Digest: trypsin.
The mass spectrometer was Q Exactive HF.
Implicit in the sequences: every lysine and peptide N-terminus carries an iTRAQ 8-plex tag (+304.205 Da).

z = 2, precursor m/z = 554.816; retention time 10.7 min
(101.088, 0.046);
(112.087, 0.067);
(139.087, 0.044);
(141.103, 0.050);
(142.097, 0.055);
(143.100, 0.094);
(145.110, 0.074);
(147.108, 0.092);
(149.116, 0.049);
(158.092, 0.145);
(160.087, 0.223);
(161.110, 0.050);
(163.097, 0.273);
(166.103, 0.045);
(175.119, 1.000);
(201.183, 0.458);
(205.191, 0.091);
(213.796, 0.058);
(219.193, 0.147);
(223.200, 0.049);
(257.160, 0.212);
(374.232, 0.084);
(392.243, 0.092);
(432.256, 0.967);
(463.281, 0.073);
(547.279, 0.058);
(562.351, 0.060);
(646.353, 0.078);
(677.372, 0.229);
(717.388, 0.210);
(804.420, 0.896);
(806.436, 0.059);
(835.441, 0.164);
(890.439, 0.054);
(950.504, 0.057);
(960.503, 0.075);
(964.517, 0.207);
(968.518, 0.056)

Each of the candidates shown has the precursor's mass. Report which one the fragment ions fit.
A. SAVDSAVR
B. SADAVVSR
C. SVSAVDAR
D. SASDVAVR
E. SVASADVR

It's A: SAVDSAVR.

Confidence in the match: near certain
Peak labels: 112.087: immonium R-NH3; 158.092: y1-NH3; 175.119: y1; 257.160: y2-NH3; 392.243: b1; 432.256: y4; 463.281: b2; 547.279: y5; 562.351: b3; 646.353: y6; 677.372: b4; 717.388: y7; 835.441: b6